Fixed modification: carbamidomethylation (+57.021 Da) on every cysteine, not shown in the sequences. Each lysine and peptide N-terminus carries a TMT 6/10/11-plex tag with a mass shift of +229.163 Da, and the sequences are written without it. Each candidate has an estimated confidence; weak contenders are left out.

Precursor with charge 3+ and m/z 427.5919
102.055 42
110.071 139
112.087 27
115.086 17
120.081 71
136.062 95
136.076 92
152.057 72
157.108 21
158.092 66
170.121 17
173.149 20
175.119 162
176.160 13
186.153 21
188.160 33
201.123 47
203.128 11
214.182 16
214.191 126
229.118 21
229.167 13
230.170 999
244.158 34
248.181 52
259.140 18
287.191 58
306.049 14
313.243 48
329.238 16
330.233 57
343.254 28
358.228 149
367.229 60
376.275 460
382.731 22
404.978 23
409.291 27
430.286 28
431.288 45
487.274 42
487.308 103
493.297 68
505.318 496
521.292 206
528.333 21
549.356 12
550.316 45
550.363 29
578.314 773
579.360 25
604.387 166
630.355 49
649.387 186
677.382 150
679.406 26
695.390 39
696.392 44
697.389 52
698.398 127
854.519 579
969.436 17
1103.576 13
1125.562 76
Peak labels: y1+ at 376.28 | y2+ at 505.32 | y3+ at 604.39 | b1+ at 287.19 | b2+ at 358.23 | b3+ at 521.29 | b4+ at 578.31 | b5+ at 677.38 | y2-H2O+ at 487.31 | y2-H2O++ at 244.16 | a2+ at 330.23 | a3+ at 493.30 | a4+ at 550.32 | a5+ at 649.39 | internal VE-CO at 201.12 | internal VE at 229.12 | immonium E at 102.06 | immonium Y at 136.08 | cleaved tag at 230.17
Top hit: GAYGVVEK, probability 99%
Molecular formula: C53[13C]8H99N11[15N]2O16
Precursor error: -0.2 ppm
Matched intensity: 63%
Backbone bonds with an ion: 7 of 7
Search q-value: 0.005
Neutral mass: 1279.754 Da
Order taken from the database: none

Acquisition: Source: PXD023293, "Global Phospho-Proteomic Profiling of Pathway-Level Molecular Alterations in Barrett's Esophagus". Species sampled: Homo sapiens. Experimental condition: material: esophageal biopsy; multiplexed: Barrett's esophagus, paired adjacent normal and non-Barrett's control biopsies. For digestion, trypsin was used. Mass spectrometer: Q Exactive HF-X. Multiply charged fragments may be listed at their singly charged m/z, since the data were charge-deconvoluted.